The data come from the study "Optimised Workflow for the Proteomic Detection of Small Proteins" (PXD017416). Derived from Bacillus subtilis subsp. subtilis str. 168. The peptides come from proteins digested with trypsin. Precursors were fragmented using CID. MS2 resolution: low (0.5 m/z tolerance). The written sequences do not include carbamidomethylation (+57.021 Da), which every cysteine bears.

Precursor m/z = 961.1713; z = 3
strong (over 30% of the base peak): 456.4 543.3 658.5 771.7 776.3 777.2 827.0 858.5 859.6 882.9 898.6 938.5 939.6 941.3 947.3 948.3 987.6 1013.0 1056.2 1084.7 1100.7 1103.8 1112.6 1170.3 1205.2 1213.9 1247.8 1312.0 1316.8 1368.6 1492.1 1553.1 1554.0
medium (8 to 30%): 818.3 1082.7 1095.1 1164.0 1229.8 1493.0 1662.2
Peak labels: {"y_4": 456.4, "y_5 or b_5": 543.3, "y_6": 658.5, "y_7": 771.7, "y_14^2 or b_14-H2O^2": 818.3, "b_14^2": 827.0, "y_8": 858.5, "y_8 iso1": 859.6, "b_8": 898.6, "y_9": 987.6, "b_17^2": 1013.0, "b_18^2": 1056.2, "y_10-H2O": 1082.7, "b_10": 1084.7, "y_10": 1100.7, "b_19^2": 1112.6, "y_20^2 or b_20^2": 1170.3, "y_21^2 or b_21^2": 1213.9, "y_11": 1229.8, "b_11": 1247.8, "b_23^2": 1312.0, "y_12": 1316.8, "b_24^2": 1368.6}
Top hit: LADRSLELGEYFK(carb)SELESIDSPVIK
Est. probability: 85%
Alternative assignments: another sequence or form - 15%
Modified residues: carbamylation on K13
Molecular formula: C128H205N31O44
From protein: Ornithine aminotransferase (rocD, P38021)
Protein's organism: Bacillus subtilis
Neutral mass: 2880.492 Da